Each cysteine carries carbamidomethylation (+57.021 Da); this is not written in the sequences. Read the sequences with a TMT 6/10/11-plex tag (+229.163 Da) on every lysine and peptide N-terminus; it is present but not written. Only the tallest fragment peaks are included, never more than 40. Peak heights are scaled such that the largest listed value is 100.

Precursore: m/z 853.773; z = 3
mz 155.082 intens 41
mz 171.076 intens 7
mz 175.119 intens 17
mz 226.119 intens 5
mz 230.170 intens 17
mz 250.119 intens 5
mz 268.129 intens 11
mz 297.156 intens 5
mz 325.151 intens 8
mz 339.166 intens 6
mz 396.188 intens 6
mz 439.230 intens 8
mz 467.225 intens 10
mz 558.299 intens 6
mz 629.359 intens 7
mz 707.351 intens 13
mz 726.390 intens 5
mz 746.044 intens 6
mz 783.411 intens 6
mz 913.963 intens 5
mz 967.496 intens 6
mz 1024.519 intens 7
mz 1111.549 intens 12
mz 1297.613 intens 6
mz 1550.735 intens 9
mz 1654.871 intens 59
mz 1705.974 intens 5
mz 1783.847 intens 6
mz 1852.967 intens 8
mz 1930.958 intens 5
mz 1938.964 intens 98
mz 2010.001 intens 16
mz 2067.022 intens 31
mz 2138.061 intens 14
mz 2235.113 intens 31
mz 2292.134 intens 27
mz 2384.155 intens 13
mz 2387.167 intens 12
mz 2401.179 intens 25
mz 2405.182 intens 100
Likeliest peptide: RQDSLESMKFGDSNTVMR 60% / none of these 40%
Measured neutral mass: 2558.297 Da
Peak labels:
175.119	y1
707.351	y6
1930.958	y15
629.359	b3
1852.967	b12
2138.061	b15-NH3
230.170	cleaved tag

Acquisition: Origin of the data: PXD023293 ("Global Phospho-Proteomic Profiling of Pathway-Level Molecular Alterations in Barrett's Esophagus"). Taxon: Homo sapiens. Protease for the digest: trypsin. The instrument was Q Exactive HF-X. Note that fragments of known charge are reported as if singly charged.